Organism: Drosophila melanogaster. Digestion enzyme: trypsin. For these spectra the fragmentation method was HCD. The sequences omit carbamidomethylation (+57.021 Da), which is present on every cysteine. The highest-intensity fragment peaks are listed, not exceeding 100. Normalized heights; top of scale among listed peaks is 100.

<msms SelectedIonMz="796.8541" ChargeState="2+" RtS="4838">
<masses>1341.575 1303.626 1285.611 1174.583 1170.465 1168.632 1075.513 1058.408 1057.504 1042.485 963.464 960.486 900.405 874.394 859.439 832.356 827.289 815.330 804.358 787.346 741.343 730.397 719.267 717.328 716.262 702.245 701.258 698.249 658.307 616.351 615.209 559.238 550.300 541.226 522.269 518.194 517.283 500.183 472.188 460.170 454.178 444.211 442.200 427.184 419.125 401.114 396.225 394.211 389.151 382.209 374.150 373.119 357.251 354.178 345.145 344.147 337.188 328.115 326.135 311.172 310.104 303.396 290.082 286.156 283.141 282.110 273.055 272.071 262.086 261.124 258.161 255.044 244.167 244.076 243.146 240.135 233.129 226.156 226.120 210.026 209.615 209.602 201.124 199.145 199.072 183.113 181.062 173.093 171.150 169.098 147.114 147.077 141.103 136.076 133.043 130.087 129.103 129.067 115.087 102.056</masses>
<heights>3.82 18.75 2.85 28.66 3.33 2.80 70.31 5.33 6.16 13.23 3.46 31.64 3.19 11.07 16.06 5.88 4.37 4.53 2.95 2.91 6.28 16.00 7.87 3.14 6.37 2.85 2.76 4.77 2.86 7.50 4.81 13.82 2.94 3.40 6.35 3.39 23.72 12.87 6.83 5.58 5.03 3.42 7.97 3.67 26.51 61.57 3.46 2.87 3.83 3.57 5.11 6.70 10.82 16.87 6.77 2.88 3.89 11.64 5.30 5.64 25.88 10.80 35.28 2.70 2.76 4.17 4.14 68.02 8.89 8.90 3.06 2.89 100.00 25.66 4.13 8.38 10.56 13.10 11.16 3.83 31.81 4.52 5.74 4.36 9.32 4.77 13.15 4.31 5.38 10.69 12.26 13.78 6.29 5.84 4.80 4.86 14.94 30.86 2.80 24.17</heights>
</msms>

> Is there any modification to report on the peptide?
No, nothing to report.

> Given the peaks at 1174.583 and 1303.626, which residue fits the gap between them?
The separation is 129.043, consistent with glutamate (E) at residue mass 129.043.

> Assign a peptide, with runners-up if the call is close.
ECEVDTENVCIPK
Confidence in the match: 0.99
Next best: none found

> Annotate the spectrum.
mz,ion
102.056,a1
129.103,y1-18
130.087,y1-17
133.043,imm(C(cam))
147.114,y1
226.156,y2-18
244.167,y2
262.086,a2
272.071,b2-18
290.082,b2
326.135,internal-EVD-18
344.147,internal-EVD
357.251,y3
374.150,internal-NVC
389.151,internal-CEV
401.114,b3-18
419.125,b3
444.211,internal-TENV
460.170,internal-DTEN
500.183,b4-18
517.283,y4
518.194,b4
615.209,b5-18
616.351,y5
716.262,b6-18
730.397,y6
859.439,y7
960.486,y8
1057.504,y9-18
1058.408,b9-18
1075.513,y9
1174.583,y10
1285.611,y11-18
1303.626,y11

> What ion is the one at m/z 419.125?
That's b3 at m/z 419.125, in other words the first 3 residues (ECE), charge 1+.

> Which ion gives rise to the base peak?
What appears at m/z 244.167 is y2, namely the last 2 residues (PK), charge 1+.